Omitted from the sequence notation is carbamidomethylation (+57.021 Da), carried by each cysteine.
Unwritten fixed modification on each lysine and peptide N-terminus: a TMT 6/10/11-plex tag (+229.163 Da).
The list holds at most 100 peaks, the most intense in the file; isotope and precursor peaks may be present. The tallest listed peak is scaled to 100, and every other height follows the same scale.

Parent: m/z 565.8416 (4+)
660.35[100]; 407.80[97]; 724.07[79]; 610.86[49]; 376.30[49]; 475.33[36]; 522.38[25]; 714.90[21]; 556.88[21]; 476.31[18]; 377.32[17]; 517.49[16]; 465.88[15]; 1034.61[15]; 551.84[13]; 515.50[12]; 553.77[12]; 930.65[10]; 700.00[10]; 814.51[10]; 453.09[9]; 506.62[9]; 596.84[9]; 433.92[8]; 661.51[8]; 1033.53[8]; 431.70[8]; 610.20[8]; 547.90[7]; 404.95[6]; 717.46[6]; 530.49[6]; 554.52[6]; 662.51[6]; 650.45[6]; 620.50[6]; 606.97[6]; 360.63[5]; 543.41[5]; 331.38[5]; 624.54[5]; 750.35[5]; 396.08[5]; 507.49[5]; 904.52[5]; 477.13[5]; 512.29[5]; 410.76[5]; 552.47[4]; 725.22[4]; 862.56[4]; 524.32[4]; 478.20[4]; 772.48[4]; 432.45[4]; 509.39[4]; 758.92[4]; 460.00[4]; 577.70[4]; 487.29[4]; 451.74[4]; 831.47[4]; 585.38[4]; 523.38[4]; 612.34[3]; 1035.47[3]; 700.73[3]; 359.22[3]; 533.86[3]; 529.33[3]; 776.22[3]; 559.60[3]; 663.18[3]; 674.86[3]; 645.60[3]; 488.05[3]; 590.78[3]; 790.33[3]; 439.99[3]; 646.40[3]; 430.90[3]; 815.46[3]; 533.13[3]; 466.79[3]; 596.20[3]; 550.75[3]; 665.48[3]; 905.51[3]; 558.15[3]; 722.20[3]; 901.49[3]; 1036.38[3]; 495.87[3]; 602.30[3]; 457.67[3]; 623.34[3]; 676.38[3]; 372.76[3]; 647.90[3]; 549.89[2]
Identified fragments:
376.30  y1
377.32  y1 isotope
407.80  y5^2
431.70  b6^2
620.50  y3
700.00  y11^2
714.90  b12-H2O^2
717.46  y4
724.07  b12^2
814.51  y5
815.46  y5 isotope
862.56  b6
Proposed sequence: HIIGLVPASISEPPPFK 0.99
Mods: only the fixed ones | Mass error: -1.0 ppm | Share of listed intensity explained: 32% | Protein match: E3 ubiquitin-protein ligase MYCBP2 (MYCBP2, O75592) | Residues: 1085-1101 | Order taken from the database: H1-V6, P7-E12, P15-F16

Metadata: The sample derives from Homo sapiens. Sample details: fraction: 5. The protease here was trypsin. Tandem mass spectra were obtained on Orbitrap Fusion Lumos by means of CID fragmentation. The fragment scans are low resolution (about ±0.5 m/z).